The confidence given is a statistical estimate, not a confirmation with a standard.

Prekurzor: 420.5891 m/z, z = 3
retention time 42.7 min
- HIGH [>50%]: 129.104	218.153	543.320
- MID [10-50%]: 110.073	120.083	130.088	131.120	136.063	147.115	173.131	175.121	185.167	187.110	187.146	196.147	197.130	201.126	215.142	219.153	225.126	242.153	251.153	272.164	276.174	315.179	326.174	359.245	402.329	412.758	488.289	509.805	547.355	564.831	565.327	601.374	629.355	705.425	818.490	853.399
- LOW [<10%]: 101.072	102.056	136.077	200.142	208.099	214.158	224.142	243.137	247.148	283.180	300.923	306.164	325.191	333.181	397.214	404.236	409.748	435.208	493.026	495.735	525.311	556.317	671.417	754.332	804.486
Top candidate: LQTVFKPLDAK (99%)
Chemical formula: C59H98N14O16; Monoisotopic mass: 1258.7285 Da; Precursor mass error: +13.4 ppm; Protein match: Prephenate dehydrogenase/arogenate dehydrogenase family protein (KII88_07770, A0AB35G0V2); Protein's organism: Leuconostoc gelidum; Neutral mass: 1258.745 Da
Peak labels: imm Q 101.072, imm F 120.083, y1-18 129.104, y1-17 130.088, y1 147.115, y2-18 200.142, y2-17 201.126, a2 214.158, y2 218.153, b2-18 224.142, b2-17 225.126, b2 242.153, y5^2 272.164, b3-18 325.191, b3-17 326.174, y3 333.181, internal PLDA 397.214, y7^2 409.748, y9^2 509.805, y5-18 525.311, y5 543.320, y10-18^2 564.831, y10-17^2 565.327, y6 671.417, y7 818.490

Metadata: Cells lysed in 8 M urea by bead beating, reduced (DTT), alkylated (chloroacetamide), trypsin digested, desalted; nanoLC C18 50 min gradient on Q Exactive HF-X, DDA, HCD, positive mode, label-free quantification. Sample conditions: material: bacterial cells; medium: meat simulation medium; time: exponential growth phase. Digestion protease: trypsin. Fragmentation was carried out by HCD, with Q Exactive HF-X as the instrument.